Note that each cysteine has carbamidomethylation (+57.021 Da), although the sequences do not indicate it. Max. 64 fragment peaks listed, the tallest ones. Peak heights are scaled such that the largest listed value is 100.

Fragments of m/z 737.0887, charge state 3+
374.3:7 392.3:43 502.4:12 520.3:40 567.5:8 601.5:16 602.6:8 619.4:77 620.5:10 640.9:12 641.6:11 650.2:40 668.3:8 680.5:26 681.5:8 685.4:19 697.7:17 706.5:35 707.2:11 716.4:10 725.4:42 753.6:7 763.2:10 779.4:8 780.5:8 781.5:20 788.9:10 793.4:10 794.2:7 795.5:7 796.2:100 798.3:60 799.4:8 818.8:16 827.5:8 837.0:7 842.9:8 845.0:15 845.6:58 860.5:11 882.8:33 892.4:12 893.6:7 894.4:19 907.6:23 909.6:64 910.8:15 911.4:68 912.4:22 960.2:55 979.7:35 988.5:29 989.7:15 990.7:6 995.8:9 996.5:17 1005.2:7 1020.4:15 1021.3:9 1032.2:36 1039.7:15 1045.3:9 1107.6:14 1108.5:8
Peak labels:
392.3,y4
520.3,y5
619.4,y6
860.5,y8
601.5,y11(2+)
650.2,y12(2+)
706.5,y13(2+)
763.2,y14(2+)
827.5,y15(2+)
1005.2,y18(2+)
685.4,b6
798.3,b7
911.4,b8
1107.6,b10
796.2,b14(2+)
845.6,b15(2+)
909.6,b16(2+)
960.2,b17(2+)
988.5,b18(2+)
1032.2,b19(2+)
374.3,y4-H2O
668.3,b6-NH3
781.5,b7-NH3
979.7,b18-H2O(2+)
620.5,y6 13C
799.4,b7 13C
912.4,b8 13C
1108.5,b10 13C
Peptide candidates:
1. ISNIQEILPVLEQIVQTGSK (99%)
Error: +3.5 ppm
Cleavages seen: 14 of 19
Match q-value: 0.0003
Precursor neutral mass: 2208.244 Da
Residues whose order the peaks leave open: I1-S2, N3-Q5, L11-E12, Q13-I14

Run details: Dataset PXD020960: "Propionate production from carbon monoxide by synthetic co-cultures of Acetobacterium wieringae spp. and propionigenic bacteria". Organisms in this study: Acetobacterium wieringae and Anaerotignum neopropionicum DSM 3847. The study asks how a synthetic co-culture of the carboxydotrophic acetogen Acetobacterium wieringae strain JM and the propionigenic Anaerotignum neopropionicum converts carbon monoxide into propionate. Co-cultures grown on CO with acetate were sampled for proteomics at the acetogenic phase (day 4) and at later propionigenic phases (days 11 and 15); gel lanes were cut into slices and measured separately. The sample was digested using trypsin. Instrument used: LTQ Orbitrap. Fragmentation used: CID. Fragment m/z values are accurate only to about 0.5.